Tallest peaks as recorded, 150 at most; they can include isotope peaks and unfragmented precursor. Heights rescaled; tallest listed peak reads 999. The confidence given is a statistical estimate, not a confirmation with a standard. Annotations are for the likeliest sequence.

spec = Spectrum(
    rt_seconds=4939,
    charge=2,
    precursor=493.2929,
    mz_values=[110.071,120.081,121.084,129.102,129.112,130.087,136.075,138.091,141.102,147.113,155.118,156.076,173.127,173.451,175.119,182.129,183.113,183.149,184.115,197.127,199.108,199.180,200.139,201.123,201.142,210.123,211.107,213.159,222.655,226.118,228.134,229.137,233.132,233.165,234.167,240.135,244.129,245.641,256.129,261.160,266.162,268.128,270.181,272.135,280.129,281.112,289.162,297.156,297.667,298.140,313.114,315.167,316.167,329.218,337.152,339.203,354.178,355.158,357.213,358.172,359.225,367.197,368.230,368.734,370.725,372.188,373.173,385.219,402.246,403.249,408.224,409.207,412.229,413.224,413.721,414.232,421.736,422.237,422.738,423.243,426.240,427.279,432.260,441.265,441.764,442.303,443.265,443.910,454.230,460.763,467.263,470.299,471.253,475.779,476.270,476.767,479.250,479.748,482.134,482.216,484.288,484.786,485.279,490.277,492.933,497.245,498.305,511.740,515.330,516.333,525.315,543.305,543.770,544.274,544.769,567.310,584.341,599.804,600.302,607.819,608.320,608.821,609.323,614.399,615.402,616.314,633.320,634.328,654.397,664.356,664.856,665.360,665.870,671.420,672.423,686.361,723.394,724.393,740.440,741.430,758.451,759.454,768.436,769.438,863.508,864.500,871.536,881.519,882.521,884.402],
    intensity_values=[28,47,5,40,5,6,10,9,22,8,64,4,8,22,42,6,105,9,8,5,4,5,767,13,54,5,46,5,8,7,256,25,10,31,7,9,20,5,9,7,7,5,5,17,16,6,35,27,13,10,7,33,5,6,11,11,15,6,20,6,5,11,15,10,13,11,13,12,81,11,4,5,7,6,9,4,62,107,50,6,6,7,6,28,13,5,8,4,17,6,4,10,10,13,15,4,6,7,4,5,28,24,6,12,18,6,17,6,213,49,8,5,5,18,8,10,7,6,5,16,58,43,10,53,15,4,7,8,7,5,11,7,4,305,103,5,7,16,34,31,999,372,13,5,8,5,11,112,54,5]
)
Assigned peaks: 175.119 (y1 +R) | 289.162 (y2 +N) | 402.246 (y3 +L) | 515.330 (y4 +L) | 614.399 (y5 +V) | 671.420 (y6 +G) | 758.451 (y7 +S) | 871.536 (y8 +L) | 228.134 (b2 +NL) | 315.167 (b3 +S) | 372.188 (b4 +G) | 471.253 (b5 +V) | 584.341 (b6 +L) | 272.135 (y2-17) | 385.219 (y3-17) | 498.305 (y4-17) | 654.397 (y6-17) | 740.440 (y7-18) | 741.430 (y7-17) | 370.725 (y7-18(2+)) | 210.123 (b2-18) | 211.107 (b2-17) | 297.156 (b3-18) | 298.140 (b3-17) | 354.178 (b4-18) | 355.158 (b4-17) | 454.230 (b5-17) | 567.310 (b6-17) | 200.139 (a2) | 443.265 (a5) | 484.288 (precursor-18(2+)) | 173.127 (LS-28 internal) | 183.113 (LS-18 internal) | 201.123 (LS internal) | 213.159 (VL internal) | 226.118 (SGV-18 internal) | 244.129 (SGV internal) | 270.181 (GVL internal) | 357.213 (LSGV internal) | 129.112 (imm R) | 184.115 (LS-18 internal M+1) | 201.142 (a2 M+1) | 229.137 (b2 M+1) | 403.249 (y3 M+1) | 484.786 (precursor-18(2+) M+1) | 516.333 (y4 M+1) | 615.402 (y5 M+1) | 672.423 (y6 M+1) | 759.454 (y7 M+1)
Proposed peptides:
1. NLSGVLLNR - near certain
Modifications: none
Intensity explained: 73%
Cleavages seen: 8 of 8
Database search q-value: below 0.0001
From protein: Transketolase (tkt, C0CUV7)
Neutral mass: 984.571 Da
Order taken from the database: none

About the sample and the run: Experimental condition: material: cell lysate; treatment: vehicle (DMSO); time: 4 h. Proteins were subjected to digestion with trypsin. Instrument of acquisition: Orbitrap Fusion.